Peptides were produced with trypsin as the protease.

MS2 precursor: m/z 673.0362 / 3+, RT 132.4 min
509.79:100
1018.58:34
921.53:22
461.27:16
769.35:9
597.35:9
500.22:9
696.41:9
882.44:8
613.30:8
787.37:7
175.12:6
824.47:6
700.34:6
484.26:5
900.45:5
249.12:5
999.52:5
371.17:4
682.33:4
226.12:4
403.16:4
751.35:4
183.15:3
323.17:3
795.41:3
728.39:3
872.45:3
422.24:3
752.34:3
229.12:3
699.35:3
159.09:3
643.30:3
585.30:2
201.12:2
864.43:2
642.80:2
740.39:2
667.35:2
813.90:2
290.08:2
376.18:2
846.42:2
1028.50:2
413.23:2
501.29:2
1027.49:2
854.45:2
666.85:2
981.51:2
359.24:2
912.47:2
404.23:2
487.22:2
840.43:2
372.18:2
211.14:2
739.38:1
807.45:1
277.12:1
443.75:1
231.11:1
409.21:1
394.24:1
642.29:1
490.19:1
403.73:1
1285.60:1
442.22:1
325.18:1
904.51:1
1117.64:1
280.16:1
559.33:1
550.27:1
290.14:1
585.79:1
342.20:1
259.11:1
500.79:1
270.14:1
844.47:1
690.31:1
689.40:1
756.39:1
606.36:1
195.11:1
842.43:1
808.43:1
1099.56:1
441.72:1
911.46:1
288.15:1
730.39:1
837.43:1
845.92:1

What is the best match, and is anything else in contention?
1. PLC(cam)ELSSLVPPQVLATHR	confident

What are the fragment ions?
175.12 [y(1)]; 413.23 [y(3)]; 484.26 [y(4)]; 597.35 [y(5)]; 696.41 [y(6)]; 824.47 [y(7)]; 921.53 [y(8)]; 461.27 [y(8) 2+]; 1018.58 [y(9)]; 509.79 [y(9) 2+]; 559.33 [y(10) 2+]; 211.14 [b(2)]; 371.17 [b(3)]; 500.22 [b(4)]; 613.30 [b(5)]; 700.34 [b(6)]; 787.37 [b(7)]; 900.45 [b(8)]; 999.52 [b(9)]; 807.45 [y(7)-NH3]; 403.73 [y(7)-H2O 2+]; 404.23 [y(7)-NH3 2+]; 904.51 [y(8)-NH3]; 500.79 [y(9)-H2O 2+]; 682.33 [b(6)-H2O]; 769.35 [b(7)-H2O]; 882.44 [b(8)-H2O]; 981.51 [b(9)-H2O]; 183.15 [a(2)]; 872.45 [a(8)]; 195.11 [int. PP]; 201.12 [int. LS]; 226.12 [int. PQ]; 270.14 [int. LSS-H2O]; 288.15 [int. LSS]; 290.08 [int. C(cam)E]; 323.17 [int. PPQ]; 325.18 [int. PQV]; 403.16 [int. LC(cam)E]; 422.24 [int. VPPQ]; 490.19 [int. C(cam)ELS]; 606.36 [int. PPQVLA]